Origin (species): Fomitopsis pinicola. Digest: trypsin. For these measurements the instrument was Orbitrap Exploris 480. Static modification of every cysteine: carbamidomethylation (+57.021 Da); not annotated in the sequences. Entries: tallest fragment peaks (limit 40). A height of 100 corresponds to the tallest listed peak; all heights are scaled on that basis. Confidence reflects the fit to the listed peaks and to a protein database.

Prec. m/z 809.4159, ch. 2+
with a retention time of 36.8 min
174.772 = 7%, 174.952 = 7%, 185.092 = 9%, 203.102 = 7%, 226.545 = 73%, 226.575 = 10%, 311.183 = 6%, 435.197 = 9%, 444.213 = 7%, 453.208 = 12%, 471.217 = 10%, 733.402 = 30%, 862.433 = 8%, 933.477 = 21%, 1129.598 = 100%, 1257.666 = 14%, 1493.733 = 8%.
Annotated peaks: {"733.402": "y6", "862.433": "y7 +E", "933.477": "y8 +A", "1129.598": "y10 +PV", "1257.666": "y12 +GA", "203.102": "b2 +TT", "185.092": "b2-18", "471.217": "b6-18"}
Best match: TTSAGAPVAEPYAVQR
Certainty: very likely
Calculated mass: 1616.8158 Da
Mass error: +0.9 ppm
Backbone bonds with an ion: 6 of 15
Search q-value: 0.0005
Protein match: Catalase (FOMPIDRAFT_1147363, S8E811)
Protein positions: 16-31
Residues the ladder does not order: S3-A4, G5-A6, P7-V8, P11-R16